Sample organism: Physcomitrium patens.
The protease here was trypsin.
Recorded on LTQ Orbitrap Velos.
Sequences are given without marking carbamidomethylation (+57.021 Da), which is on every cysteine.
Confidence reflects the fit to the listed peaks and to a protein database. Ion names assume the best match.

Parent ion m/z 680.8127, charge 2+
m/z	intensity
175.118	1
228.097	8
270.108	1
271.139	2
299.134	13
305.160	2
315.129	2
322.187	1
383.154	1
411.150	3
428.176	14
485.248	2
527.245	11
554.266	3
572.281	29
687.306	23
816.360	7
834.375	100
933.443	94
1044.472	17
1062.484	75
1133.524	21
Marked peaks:
175.118  y1
322.187  y2
485.248  y3
572.281  y4
687.306  y5
834.375  y6
933.443  y7
1062.484  y8
1133.524  y9
228.097  b2
299.134  b3
428.176  b4
527.245  b5
305.160  y2-NH3
554.266  y4-H2O
816.360  y6-H2O
1044.472  y8-H2O
411.150  b4-NH3
271.139  a3
315.129  int(NAE)
Match: (+42.01)-ANAEVFDSYFR (confidence 99%)
PTMs: acetylation on the N-terminus
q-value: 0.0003
Protein: Uncharacterized protein (LOC112277888, A0A2K1IB77)
Position in protein: 2-12
Protein's organism: Physcomitrium patens
Neutral mass: 1359.611 Da